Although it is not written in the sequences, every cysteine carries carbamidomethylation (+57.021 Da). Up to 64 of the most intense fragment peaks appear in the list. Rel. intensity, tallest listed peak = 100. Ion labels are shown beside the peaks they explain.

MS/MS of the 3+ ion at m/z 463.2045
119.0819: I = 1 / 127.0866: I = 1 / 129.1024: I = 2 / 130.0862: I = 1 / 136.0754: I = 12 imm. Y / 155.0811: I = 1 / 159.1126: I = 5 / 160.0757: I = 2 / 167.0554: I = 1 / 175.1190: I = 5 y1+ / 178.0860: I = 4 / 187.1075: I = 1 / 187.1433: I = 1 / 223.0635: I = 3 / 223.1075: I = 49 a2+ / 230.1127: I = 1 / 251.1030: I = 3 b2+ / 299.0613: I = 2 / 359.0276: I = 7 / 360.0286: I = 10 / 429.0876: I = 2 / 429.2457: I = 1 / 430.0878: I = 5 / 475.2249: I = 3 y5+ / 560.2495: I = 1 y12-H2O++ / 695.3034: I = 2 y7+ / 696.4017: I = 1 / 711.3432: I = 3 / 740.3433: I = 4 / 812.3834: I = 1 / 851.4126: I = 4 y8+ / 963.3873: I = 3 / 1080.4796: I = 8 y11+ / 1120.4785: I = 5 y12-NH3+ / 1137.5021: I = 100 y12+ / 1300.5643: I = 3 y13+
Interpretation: SYGGGDRGYGGGER - firm, 99%
PTMs: none | From protein: Cold inducible RNA binding protein b isoform X1 (cirbpb, A0AC58IF24) | Position in protein: 137-150 | Taxon: Danio rerio

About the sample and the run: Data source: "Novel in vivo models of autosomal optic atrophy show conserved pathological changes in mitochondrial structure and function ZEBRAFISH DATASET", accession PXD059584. The analysed material came from Danio rerio. Recorded for this sample: material: larval heads. Proteolysis was carried out with trypsin. Instrument | Q Exactive. Processing: isotope clusters collapsed and converted to charge 1; other peaks left as measured.